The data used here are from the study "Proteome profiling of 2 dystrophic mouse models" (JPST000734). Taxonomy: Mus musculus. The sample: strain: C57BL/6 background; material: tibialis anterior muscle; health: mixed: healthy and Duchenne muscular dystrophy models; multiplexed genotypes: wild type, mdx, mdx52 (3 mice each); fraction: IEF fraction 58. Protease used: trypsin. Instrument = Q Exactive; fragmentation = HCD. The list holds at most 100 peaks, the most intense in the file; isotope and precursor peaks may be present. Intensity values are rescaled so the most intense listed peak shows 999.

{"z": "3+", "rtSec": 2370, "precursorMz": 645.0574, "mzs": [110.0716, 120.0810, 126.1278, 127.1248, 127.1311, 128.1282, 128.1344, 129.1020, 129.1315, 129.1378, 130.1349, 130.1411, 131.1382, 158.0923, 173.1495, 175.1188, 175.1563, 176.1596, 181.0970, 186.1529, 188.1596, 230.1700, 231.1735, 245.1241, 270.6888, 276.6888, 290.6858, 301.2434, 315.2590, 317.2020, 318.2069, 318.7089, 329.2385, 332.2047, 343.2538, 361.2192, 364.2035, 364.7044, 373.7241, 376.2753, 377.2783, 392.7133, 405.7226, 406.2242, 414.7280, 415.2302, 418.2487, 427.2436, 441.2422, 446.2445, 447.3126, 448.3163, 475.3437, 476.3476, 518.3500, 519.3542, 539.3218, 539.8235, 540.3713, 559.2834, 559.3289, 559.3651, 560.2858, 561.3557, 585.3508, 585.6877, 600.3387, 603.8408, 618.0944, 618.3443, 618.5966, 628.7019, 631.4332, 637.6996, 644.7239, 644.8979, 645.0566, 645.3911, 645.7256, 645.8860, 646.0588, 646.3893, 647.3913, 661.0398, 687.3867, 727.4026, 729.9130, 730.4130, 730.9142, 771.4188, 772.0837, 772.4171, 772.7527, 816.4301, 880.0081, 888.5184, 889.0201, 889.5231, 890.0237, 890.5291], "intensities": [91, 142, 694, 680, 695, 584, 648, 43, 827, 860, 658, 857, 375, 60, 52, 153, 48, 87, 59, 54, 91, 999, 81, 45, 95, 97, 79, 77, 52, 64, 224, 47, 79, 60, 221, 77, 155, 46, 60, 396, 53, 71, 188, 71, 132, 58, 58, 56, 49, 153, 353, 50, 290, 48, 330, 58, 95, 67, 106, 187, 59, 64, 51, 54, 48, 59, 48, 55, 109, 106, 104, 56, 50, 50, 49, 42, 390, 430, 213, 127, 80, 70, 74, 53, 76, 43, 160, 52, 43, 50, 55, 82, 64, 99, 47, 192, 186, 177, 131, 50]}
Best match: (tmt)-SEIQELK(tmt)GDVK(tmt)
Certainty: 99%
Chemical formula: C77[13C]12H152N17[15N]3O26
Calculated monoisotopic mass: 1932.1500 Da
Precursor mass error: +0.2 ppm
Explained intensity: 63%
Bonds covered: 8 of 10
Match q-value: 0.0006
Measured neutral mass: 1932.150 Da
Residues whose order the peaks leave open: L6-K7, G8-D9
Identified fragments: y1 (376.2753) | y2 (475.3437) | y4 (647.3913) | y6(2+) (559.3651) | b1 (317.2020) | b2 (446.2445) | b3 (559.3289) | b4 (687.3867) | b5 (816.4301) | b9(2+) (729.9130) | a2 (418.2487) | precursor(3+) (645.0566) | whole tag (230.1700) | reporter ion (126.1278) | reporter ion (127.1248) | reporter ion (127.1311) | reporter ion (128.1282) | reporter ion (128.1344) | reporter ion (129.1315) | reporter ion (129.1378) | reporter ion (130.1349) | reporter ion (130.1411) | reporter ion (131.1382) | whole tag+i (231.1735) | y1+i (377.2783) | y2+i (476.3476) | precursor(3+)+i (645.3911) | precursor(3+)+2i (645.7256) | precursor(3+)+3i (646.0588) | b9(2+)+i (730.4130) | b9(2+)+2i (730.9142)